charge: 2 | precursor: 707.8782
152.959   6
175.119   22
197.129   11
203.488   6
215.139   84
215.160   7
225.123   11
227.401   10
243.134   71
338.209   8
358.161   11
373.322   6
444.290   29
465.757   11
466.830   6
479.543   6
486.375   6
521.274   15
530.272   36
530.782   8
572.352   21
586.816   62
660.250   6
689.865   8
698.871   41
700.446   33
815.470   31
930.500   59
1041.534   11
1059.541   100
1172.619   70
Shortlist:
* EIIEDDKQGVIR	99%
Molecular formula: C60H103N17O22
Backbone bonds with an ion: 8 of 11
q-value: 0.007
Source protein: Small ribosomal subunit protein uS8 (rpsH, Q04MM2)
Residues: 50-61
Measured neutral mass: 1413.742 Da
Peptide ends: one end was not made by the enzyme
Peak identities:
175.119: y1
444.290: y4
572.352: y5
700.446: y6
815.470: y7
930.500: y8
465.757: y8^2
1059.541: y9
530.272: y9^2
1172.619: y10
586.816: y10^2
243.134: b2
1041.534: y9-H2O
521.274: y9-H2O^2
225.123: b2-H2O
338.209: b3-H2O
215.139: a2
698.871: p-H2O^2
358.161: int. IED

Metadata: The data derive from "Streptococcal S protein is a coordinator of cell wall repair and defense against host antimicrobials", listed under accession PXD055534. The sample analysed here came from Streptococcus pneumoniae D39. The study examines how the conserved streptococcal S protein (Ess) coordinates cell wall repair and modification in Streptococcus pneumoniae. Proteins interacting with the S protein were identified by GFP-Trap pull-down of a GFP-Ess fusion strain compared with a strain expressing GFP alone as a negative control, followed by LC-MS/MS. Experimental condition: strain: D39; material: cell lysate; medium: C+Y medium; time: exponential phase (OD600 0.2); extract: GFP-Trap pull-down. Protein digestion was performed with trypsin. The instrument in this experiment was Orbitrap Exploris 480.